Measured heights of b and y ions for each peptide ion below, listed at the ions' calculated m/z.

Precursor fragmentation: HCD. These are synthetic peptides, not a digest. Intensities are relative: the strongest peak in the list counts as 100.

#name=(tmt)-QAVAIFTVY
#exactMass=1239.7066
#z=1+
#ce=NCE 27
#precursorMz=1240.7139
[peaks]
mass: 1059.640; i: 62; ion: b8
mass: 960.572; i: 64; ion: b7
mass: 859.524; i: 70; ion: b6
mass: 712.456; i: 100; ion: b5
mass: 599.371; i: 63; ion: b4
mass: 528.334; i: 42; ion: b3
mass: 429.266; i: 14; ion: b2
mass: 358.229; i: 9; ion: b1
END

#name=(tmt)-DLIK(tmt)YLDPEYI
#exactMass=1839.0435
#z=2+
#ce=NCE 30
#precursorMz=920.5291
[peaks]
mass: 1319.797; i: 6; ion: b7
mass: 928.623; i: 1; ion: b4
mass: 854.982; i: 10; ion: b10^2
mass: 773.450; i: 13; ion: b9^2
mass: 660.402; i: 100; ion: b7^2
mass: 602.889; i: 6; ion: b6^2
mass: 571.365; i: 2; ion: b3
mass: 546.347; i: 3; ion: b5^2
mass: 521.261; i: 6; ion: y4
mass: 458.281; i: 1; ion: b2
mass: 345.197; i: 3; ion: b1
mass: 295.165; i: 2; ion: y2
END

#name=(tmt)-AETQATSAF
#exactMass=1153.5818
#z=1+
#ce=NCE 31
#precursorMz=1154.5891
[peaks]
mass: 989.510; i: 55; ion: b8
mass: 918.473; i: 61; ion: b7
mass: 831.441; i: 75; ion: b6
mass: 730.393; i: 100; ion: b5
mass: 659.356; i: 97; ion: b4
mass: 531.298; i: 46; ion: b3
mass: 430.250; i: 49; ion: b2
mass: 301.207; i: 37; ion: b1
END

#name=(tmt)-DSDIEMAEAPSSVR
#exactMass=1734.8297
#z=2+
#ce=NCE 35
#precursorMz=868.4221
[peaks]
mass: 1561.725; i: 7; ion: b13
mass: 1391.647; i: 28; ion: y13
mass: 1304.615; i: 10; ion: y12
mass: 1191.540; i: 20; ion: b9
mass: 1189.588; i: 42; ion: y11
mass: 1120.503; i: 33; ion: b8
mass: 1076.504; i: 17; ion: y10
mass: 991.460; i: 25; ion: b7
mass: 947.461; i: 24; ion: y9
mass: 920.423; i: 30; ion: b6
mass: 816.421; i: 15; ion: y8
mass: 789.383; i: 51; ion: b5
mass: 745.384; i: 8; ion: y7
mass: 660.340; i: 19; ion: b4
mass: 616.341; i: 63; ion: y6
mass: 547.256; i: 100; ion: b3
mass: 545.304; i: 24; ion: y5
mass: 432.229; i: 11; ion: b2
mass: 361.219; i: 5; ion: y3
mass: 345.197; i: 58; ion: b1
mass: 274.187; i: 6; ion: y2
mass: 175.119; i: 53; ion: y1
END

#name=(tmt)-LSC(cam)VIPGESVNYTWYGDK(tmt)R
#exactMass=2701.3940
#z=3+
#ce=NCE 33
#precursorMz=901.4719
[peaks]
mass: 1431.722; i: 3; ion: y9
mass: 1385.730; i: 2; ion: b11
mass: 1264.648; i: 2; ion: b18^2
mass: 1180.581; i: 2; ion: y18^2
mass: 1172.618; i: 3; ion: b9
mass: 1154.616; i: 6; ion: y7
mass: 1085.586; i: 2; ion: b8
mass: 1053.568; i: 5; ion: y6
mass: 1007.515; i: 5; ion: y15^2
mass: 950.973; i: 28; ion: y14^2
mass: 873.936; i: 2; ion: y12^2
mass: 867.489; i: 5; ion: y5
mass: 809.415; i: 8; ion: y11^2
mass: 802.469; i: 60; ion: b5
mass: 765.899; i: 2; ion: y10^2
mass: 716.365; i: 2; ion: y9^2
mass: 704.425; i: 5; ion: y4
mass: 689.385; i: 30; ion: b4
mass: 659.343; i: 4; ion: y8^2
mass: 590.317; i: 15; ion: b3
mass: 577.811; i: 3; ion: y7^2
mass: 532.377; i: 19; ion: y2
mass: 527.288; i: 3; ion: y6^2
mass: 434.248; i: 4; ion: y5^2
mass: 430.286; i: 8; ion: b2
mass: 343.254; i: 20; ion: b1
mass: 266.692; i: 100; ion: y2^2
mass: 175.119; i: 9; ion: y1
END

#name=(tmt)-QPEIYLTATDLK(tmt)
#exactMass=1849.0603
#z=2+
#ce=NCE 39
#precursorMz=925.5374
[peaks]
mass: 1492.846; i: 10; ion: y11
mass: 1361.715; i: 4; ion: b10
mass: 1266.751; i: 3; ion: y9
mass: 1153.667; i: 9; ion: y8
mass: 1145.640; i: 2; ion: b8
mass: 1074.603; i: 4; ion: b7
mass: 990.603; i: 9; ion: y7
mass: 973.556; i: 7; ion: b6
mass: 877.519; i: 17; ion: y6
mass: 860.472; i: 16; ion: b5
mass: 776.472; i: 14; ion: y5
mass: 705.434; i: 12; ion: y4
mass: 697.408; i: 18; ion: b4
mass: 604.387; i: 12; ion: y3
mass: 584.324; i: 30; ion: b3
mass: 489.360; i: 61; ion: y2
mass: 455.282; i: 2; ion: b2
mass: 376.276; i: 32; ion: y1
mass: 358.229; i: 100; ion: b1
END